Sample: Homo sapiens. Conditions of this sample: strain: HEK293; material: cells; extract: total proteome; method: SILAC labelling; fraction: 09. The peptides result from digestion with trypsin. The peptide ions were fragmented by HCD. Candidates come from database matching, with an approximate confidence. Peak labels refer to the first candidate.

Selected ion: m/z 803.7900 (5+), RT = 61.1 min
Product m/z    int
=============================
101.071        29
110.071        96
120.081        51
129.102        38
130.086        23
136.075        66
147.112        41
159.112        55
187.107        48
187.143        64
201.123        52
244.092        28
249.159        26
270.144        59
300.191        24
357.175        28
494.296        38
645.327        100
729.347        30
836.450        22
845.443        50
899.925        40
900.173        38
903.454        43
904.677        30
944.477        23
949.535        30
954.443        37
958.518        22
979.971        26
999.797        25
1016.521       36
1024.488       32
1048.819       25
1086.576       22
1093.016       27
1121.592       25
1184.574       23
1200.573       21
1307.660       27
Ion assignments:
m/z 147.112: y_1+
m/z 494.296: y_4+
m/z 836.450: y_7+
m/z 949.535: y_8+
m/z 944.477: y_16++
m/z 1024.488: y_17++
m/z 1093.016: y_18++
m/z 999.797: y_25+++
m/z 1048.819: y_26+++
m/z 187.107: b_2+
m/z 129.102: y_1-H2O+
m/z 130.086: y_1-NH3+
m/z 270.144: b_3-H2O+
m/z 159.112: a_2+
m/z 201.123: internal VT
m/z 244.092: internal QD
m/z 357.175: internal LQD
m/z 101.071: immonium Q
m/z 110.071: immonium H
m/z 120.081: immonium F
Leading candidate: VSTLQDLLFHSDC[+57.0215]VTLHC[+57.0215]GLNEHNHHLINDFTVK picked at isotope +1 (prob. 85%); else something else (prob. 15%)
Modified residues: carbamidomethylation on C13 and carbamidomethylation on C18 | Calculated monoisotopic mass: 4012.9312 Da | Matched intensity: 51% | Source protein: C-terminal-binding protein 1 (CTBP1, Q13363) | Position in protein: 220-253 | Organism: Homo sapiens | Measured neutral mass: 4013.914 Da (M+1 peak)